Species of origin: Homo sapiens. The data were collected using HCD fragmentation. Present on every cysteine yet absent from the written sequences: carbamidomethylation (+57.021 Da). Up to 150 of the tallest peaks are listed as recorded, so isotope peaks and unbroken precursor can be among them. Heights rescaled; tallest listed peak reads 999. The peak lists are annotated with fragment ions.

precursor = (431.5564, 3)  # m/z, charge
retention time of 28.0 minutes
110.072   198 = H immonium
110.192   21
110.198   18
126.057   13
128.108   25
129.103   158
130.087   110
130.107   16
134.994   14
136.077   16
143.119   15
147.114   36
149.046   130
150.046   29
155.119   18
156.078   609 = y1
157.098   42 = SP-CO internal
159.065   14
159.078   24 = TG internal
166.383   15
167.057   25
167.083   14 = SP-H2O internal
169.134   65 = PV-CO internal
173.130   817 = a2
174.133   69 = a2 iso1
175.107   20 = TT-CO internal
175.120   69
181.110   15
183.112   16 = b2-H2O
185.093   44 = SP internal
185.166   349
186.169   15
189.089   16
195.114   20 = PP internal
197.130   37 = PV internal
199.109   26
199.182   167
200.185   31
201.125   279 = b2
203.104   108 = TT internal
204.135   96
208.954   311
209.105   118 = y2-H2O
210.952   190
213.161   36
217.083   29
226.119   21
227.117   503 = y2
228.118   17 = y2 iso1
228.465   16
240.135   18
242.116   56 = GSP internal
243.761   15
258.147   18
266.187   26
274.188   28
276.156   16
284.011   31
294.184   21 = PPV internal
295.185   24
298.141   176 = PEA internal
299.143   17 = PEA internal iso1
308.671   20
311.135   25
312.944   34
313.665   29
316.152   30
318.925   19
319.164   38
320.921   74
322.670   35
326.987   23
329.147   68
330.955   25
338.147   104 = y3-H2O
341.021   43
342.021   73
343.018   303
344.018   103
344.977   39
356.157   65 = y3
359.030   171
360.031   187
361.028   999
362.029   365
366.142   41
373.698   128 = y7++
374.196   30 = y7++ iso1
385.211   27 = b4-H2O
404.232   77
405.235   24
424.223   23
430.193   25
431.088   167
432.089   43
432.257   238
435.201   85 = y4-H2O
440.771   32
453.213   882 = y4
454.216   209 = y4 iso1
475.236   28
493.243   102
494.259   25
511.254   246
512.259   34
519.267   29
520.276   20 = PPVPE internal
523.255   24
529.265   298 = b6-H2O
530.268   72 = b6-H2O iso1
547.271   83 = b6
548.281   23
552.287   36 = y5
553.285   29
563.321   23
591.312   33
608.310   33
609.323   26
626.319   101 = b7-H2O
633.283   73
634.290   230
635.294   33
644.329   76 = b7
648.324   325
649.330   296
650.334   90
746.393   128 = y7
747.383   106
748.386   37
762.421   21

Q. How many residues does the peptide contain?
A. Residues: 13.

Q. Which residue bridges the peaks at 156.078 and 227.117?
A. The difference is 71.039, which corresponds to alanine (A), residue mass 71.037.

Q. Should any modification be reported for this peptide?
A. No, there is none to report.

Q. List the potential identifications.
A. TVTTGSPPVPEAH [very high, 99%]

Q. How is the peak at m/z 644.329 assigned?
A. Peak m/z 644.329 -> b7: the first 7 residues (TVTTGSP), charge 1+.

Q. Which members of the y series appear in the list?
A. y1, y2, y3, y4, y5 and y7.